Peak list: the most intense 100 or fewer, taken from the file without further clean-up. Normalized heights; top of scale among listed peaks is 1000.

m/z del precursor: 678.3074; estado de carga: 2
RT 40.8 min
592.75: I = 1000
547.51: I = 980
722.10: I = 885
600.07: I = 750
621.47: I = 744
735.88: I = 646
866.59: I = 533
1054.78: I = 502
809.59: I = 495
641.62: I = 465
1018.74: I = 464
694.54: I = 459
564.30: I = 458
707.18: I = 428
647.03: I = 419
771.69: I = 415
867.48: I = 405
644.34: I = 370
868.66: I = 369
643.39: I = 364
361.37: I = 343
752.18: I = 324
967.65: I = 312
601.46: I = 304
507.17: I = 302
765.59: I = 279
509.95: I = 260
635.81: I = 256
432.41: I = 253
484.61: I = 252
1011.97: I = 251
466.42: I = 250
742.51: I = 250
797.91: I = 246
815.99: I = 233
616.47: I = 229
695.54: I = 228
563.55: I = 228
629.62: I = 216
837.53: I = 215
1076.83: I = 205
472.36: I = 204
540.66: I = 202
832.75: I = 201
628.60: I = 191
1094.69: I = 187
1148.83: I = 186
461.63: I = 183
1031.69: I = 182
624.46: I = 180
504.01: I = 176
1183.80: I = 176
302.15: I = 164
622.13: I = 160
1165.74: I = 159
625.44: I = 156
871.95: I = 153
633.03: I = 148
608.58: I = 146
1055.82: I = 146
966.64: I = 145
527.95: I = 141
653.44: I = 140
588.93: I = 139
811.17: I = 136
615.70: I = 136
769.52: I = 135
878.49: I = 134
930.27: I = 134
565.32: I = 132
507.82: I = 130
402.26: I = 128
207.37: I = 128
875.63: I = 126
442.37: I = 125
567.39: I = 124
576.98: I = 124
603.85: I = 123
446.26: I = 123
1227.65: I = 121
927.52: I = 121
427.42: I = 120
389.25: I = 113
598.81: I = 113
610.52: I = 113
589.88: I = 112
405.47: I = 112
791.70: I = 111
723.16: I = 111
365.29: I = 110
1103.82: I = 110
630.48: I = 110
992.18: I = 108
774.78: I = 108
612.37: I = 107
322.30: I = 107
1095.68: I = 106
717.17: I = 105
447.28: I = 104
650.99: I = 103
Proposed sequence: TAESTGDFDAVSR
Probability correct: 0.99
Modified residues: none | Chemical formula: C55H86N16O24 | Calculated monoisotopic mass: 1354.6001 Da | Mass error: +0.1 ppm | Explained intensity: 27% | Cleavages seen: 10 of 12 | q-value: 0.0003 | Protein match: 3,4-dihydroxy-2-butanone 4-phosphate synthase (ribB, A0A6C0USU2) | Position in protein: 4-16 | Organism: Haloferax volcanii
Annotated peaks:
y3 361.37
b4 389.25
y7++ 405.47
y4 432.41
b5-H2O 472.36
y9++ 484.61
y10++ 527.95
y5 547.51
y11++ 592.75
y6 694.54
y6 isotope 695.54
y7 809.59
y8 866.59
y9 967.65
y10 1054.78
y10 isotope 1055.82
b11 1094.69
b11 isotope 1095.68
y11-H2O 1165.74
y11 1183.80

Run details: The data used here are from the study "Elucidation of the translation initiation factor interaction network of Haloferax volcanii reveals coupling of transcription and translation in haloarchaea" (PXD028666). Derived from Haloferax volcanii. Conditions of this sample: material: cytoplasmic extract, nickel affinity eluate; extract: His6-tag co-affinity isolation, tryptic digest. The proteins underwent trypsin digestion. Acquired on LTQ Orbitrap Velos with CID. Fragment tolerance: 0.5 m/z.